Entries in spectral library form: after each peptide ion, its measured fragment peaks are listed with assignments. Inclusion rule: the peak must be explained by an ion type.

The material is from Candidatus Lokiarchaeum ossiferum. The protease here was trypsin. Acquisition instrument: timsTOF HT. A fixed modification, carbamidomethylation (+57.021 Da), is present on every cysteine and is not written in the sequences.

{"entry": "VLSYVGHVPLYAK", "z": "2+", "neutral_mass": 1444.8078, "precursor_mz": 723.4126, "masses": [884.50,855.47,591.35,617.33,983.56,827.48,756.40,690.42,218.15,445.24,381.21,608.32,673.88,1228.67,1233.67,1146.62,300.19,574.32,544.32,714.91,463.26,573.81,272.19], "heights": [100,85,83,77,56,44,43,21,21,19,17,13,8,8,8,8,7,7,7,7,7,7,7], "ann": ["y8","b8","y5","y11^2+","y9","y7","b7","y6","y2","b4-18","y3","y11-18^2+","y12^2+","b11","y11","y10","b3","y5-17","b5-18","precursor-17^2+","b4","y10^2+","a3"]}
ID confidence: firm